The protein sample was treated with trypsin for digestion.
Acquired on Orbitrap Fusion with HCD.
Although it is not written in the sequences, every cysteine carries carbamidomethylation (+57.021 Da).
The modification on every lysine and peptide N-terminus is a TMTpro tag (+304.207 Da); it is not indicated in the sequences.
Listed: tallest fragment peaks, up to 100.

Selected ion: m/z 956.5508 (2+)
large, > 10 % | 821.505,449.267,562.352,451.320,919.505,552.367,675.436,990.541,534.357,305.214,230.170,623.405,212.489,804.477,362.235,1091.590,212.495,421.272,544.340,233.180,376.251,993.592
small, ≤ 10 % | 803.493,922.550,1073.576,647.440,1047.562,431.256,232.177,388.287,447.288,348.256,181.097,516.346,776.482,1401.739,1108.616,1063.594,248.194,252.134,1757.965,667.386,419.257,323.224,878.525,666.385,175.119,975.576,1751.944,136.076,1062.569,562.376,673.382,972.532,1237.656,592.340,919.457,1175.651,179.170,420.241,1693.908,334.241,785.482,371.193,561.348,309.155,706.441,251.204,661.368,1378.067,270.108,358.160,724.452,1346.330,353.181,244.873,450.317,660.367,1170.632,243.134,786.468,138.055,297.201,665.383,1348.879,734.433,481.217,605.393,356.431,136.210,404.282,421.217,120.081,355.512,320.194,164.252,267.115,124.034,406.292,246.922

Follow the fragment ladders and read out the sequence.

The precursor sits at m/z 956.5508 with charge 2+, so the neutral mass is 1911.087 Da.

The y ions, taken from the C-terminus, build up from water plus a proton (19.018):
y1 451.320: +432.302 = K(+304.21)
y2 552.367: +101.047 = T
y3 623.405: +71.038 = A
y4 724.452: +101.047 = T
y5 821.505: +97.053 = P
y6 922.550: +101.045 = T
y7 993.592: +71.042 = A
y8 1108.616: +115.024 = D
y9 1237.656: +129.040 = E
End of the y ladder to MH+: 674.44 = a gap that this step does not resolve

b ions in order from the N-terminus, measured from a proton (1.007):
b1 362.235: +361.228 = G with the terminal +304.21
b2 449.267: +87.032 = S
b3 562.352: +113.085 = L/I
b4 675.436: +113.084 = L/I
b5 804.477: +129.041 = E
b6 919.505: +115.028 = D
b7 990.541: +71.036 = A
b8 1091.590: +101.049 = T

Record: peptide GSILEDATPTATK, matched; mass 1911.081 Da, calculated. Telling L from I takes more than these masses.

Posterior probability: 99%
Fragment annotation: 243.13 (internal-LE), 305.21 (tag ion), 334.24 (a1), 358.16 (internal-LED), 362.24 (b1), 371.19 (internal-ATPT), 421.27 (a2), 431.26 (b2-H2O), 449.27 (b2), 451.32 (y1), 534.36 (a3), 544.34 (b3-H2O), 552.37 (y2), 562.35 (b3), 605.39 (y3-H2O), 623.41 (y3), 647.44 (a4), 675.44 (b4), 706.44 (y4-H2O), 724.45 (y4), 776.48 (a5), 786.47 (b5-H2O), 803.49 (y5-H2O), 804.48 (b5), 821.51 (y5), 919.51 (b6), 922.55 (y6), 972.53 (b7-H2O), 975.58 (y7-H2O), 990.54 (b7), 993.59 (y7), 1063.59 (a8), 1073.58 (b8-H2O), 1091.59 (b8), 1108.62 (y8), 1170.63 (b9-H2O), 1237.66 (y9)